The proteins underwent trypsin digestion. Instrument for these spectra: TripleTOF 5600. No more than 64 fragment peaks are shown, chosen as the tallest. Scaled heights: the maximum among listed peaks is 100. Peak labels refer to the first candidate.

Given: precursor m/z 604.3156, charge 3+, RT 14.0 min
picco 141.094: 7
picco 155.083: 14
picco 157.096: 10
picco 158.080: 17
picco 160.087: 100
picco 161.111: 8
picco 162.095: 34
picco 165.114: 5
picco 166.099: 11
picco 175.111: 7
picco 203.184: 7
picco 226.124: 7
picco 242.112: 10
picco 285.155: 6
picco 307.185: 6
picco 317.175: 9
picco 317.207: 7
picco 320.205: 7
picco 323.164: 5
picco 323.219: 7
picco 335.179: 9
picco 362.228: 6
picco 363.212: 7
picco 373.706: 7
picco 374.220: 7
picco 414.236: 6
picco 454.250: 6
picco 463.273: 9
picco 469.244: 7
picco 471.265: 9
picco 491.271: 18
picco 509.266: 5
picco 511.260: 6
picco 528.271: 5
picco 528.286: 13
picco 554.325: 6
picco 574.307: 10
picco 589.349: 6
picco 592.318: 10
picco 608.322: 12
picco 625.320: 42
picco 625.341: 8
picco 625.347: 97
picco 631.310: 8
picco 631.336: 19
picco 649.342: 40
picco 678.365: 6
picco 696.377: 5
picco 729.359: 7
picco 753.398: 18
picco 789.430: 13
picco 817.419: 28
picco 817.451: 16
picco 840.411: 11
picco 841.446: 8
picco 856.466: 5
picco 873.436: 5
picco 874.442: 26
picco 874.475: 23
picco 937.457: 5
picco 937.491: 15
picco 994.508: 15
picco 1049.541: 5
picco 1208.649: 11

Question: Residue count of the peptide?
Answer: 18 residues in total.

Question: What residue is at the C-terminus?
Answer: Arginine, symbol R.

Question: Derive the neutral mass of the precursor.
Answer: The expression (m/z − 1.00728) × 3 evaluates to 1809.925 Da.

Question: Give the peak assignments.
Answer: 374.22 y4; 471.27 y5; 528.29 y6; 625.34 y7; 696.38 y8; 753.40 y9; 937.49 y11; 469.24 y11++; 994.51 y12; 362.23 b1; 491.27 b2; 592.32 b3; 649.34 b4; 817.45 b6; 874.44 b7; 511.26 y6-NH3; 608.32 y7-NH3; 574.31 b3-H2O; 631.34 b4-H2O; 463.27 a2; 242.11 int(GPS)

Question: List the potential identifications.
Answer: [+304.2054]-GETGPAGPSGAPGPAGAR - 99%

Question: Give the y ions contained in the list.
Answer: y4, y5, y6, y7, y8, y9, y11 and y12.